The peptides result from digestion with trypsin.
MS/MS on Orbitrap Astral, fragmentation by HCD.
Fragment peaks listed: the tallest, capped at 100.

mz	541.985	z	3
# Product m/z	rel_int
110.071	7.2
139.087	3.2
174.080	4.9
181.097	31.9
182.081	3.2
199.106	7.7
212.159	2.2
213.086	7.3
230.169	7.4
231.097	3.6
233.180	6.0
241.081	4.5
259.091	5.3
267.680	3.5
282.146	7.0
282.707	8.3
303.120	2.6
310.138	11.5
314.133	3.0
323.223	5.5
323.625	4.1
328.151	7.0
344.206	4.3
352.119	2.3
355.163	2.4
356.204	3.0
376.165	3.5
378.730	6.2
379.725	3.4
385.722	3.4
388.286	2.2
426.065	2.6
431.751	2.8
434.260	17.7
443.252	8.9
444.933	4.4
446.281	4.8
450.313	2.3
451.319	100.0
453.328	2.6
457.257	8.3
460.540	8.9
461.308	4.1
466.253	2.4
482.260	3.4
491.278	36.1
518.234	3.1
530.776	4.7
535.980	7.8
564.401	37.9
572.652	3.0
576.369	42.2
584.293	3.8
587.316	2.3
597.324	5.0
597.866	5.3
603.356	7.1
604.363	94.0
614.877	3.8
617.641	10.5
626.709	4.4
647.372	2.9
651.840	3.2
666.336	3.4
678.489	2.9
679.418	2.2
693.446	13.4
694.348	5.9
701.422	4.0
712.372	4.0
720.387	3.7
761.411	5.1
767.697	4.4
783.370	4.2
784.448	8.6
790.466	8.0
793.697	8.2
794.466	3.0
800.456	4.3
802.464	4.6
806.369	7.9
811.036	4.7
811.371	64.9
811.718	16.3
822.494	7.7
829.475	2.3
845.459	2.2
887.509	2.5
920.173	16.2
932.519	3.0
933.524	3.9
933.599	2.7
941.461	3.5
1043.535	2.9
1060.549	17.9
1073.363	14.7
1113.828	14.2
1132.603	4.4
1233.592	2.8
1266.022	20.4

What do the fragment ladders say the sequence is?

The precursor ion (m/z 541.985, charge 3+) has a neutral mass of 1622.933 Da.

y-ion series, C-terminus onward, starting at 19.018 (water plus a proton):
y1 451.319: +432.301 = K(+304.21)
y2 564.401: +113.082 = L/I
y3 693.446: +129.045 = E
y4 822.494: +129.048 = E
Delta mass, final y ion to intact peptide (MH+): 801.45 = an unassigned stretch

b ions: N-terminus first, starting mass one proton (1.007):
b1 434.260: +433.253 = E with the terminal +304.21
b2 491.278: +57.018 = G
b3 604.363: +113.085 = L/I
b4 701.422: +97.059 = P
b5 802.464: +101.042 = T
b7 1060.549: +258.085 = possibly E + E
Going from the last b ion to the whole peptide (MH+ minus water): 545.38 = a gap, perhaps K(+304.21) + L/I

The peptide comes out as [TMTpro]-EGLPTEEIK[TMTpro], calculated mass 1622.938 Da. The masses do not tell L from I, so that choice is not read from the ladders.

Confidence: firm, 99%
Peak annotations: internal-PT-H2O at 181.10, internal-PT at 199.11, internal-TE-H2O at 213.09, internal-TE at 231.10, internal-EE-H2O at 241.08, internal-EE at 259.09, y2(2+) at 282.71, internal-PTE-H2O at 310.14, internal-PTE at 328.15, b1 at 434.26, y1 at 451.32, b2 at 491.28, precursor-H2O(3+) at 535.98, y2 at 564.40, a3 at 576.37, b3 at 604.36, y3 at 693.45, b4 at 701.42, b5-H2O at 784.45, b5 at 802.46, y4 at 822.49, b7 at 1060.55